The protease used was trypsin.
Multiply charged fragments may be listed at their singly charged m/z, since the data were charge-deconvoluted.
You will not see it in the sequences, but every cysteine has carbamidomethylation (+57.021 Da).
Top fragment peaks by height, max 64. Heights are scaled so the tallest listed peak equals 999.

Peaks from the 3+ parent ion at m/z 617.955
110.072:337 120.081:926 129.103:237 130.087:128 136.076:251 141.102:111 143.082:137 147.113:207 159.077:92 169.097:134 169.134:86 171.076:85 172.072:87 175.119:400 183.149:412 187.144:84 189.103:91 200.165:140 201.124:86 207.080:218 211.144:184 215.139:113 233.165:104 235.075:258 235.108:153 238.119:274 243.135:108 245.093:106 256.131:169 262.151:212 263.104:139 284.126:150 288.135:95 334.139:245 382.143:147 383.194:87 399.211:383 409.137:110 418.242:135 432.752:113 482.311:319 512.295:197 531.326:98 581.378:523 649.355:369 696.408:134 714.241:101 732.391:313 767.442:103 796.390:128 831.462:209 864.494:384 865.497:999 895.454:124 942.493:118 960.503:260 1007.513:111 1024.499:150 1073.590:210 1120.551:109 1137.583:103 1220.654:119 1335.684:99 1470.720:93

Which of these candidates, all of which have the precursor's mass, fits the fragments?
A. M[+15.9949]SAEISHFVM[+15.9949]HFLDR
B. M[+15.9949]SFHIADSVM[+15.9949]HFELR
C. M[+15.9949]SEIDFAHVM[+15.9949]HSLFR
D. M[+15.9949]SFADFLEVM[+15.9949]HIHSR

D, that is, M[+15.9949]SFADFLEVM[+15.9949]HIHSR. b and y ions matched: 2 for A, 4 for B, 2 for C and 12 for D.

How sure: high
Explained peaks: 120.081 -> Imm-F, 175.119 -> y1, 399.211 -> y3, 649.355 -> y5, 110.072 -> Imm-H, 732.391 -> y6-CH4SO, 960.503 -> y8-CH4SO, 235.075 -> b2, 334.139 -> internal-FAD, 207.080 -> a2, 262.151 -> y2, 1073.590 -> y9-CH4SO, 831.462 -> y7-CH4SO, 512.295 -> y4, 1024.499 -> y8, 382.143 -> b3, 796.390 -> y6, 895.454 -> y7, 1220.654 -> y10-CH4SO, 1120.551 -> y9-NH3, 1137.583 -> y9, 1335.684 -> y11-CH4SO, 1470.720 -> y12, 171.076 -> b2-CH4SO